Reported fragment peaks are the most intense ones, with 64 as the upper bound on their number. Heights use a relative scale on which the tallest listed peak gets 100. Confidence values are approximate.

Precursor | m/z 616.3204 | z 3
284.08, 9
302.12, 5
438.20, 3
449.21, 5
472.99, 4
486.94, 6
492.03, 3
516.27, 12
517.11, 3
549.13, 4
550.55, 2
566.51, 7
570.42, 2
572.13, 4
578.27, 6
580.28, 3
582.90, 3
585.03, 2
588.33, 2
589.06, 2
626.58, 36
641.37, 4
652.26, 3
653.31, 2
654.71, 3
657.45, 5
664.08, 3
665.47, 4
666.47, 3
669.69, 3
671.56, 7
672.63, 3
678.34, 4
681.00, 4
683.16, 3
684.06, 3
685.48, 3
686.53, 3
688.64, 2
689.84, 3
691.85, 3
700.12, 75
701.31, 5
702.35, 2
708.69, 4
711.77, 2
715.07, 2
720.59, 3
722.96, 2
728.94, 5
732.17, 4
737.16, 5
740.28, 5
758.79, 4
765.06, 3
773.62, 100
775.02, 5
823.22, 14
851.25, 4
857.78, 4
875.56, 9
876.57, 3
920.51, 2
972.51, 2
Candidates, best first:
- DSVFFGYRPIVFSGKQ, firm, 99%
Molecular formula: C88H127N21O23
Calculated mass: 1845.9414 Da
Precursor error: -1.1 ppm
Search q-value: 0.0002
From protein: Probable NAD-specific glutamate dehydrogenase (gdh2, Q9USN5)
Observed mass: 1845.939 Da
Fragment matches:
ion	m/z
b3-H2O+ or y5++	284.08
b3+	302.12
b4+	449.21
y9++ or y13+++	516.27
y11++	626.58
y6+	665.47
y12++	700.12
y13++	773.62
y14++	823.22
y8+	875.56
y8+ M+1	876.57
b8+	972.51

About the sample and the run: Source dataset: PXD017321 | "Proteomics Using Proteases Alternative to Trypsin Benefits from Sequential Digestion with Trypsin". The sample comes from Schizosaccharomyces pombe OY26. Peptides were fragmented with CID and the spectra were recorded on LTQ Orbitrap Elite. Expect fragment mass errors of up to 0.5 m/z.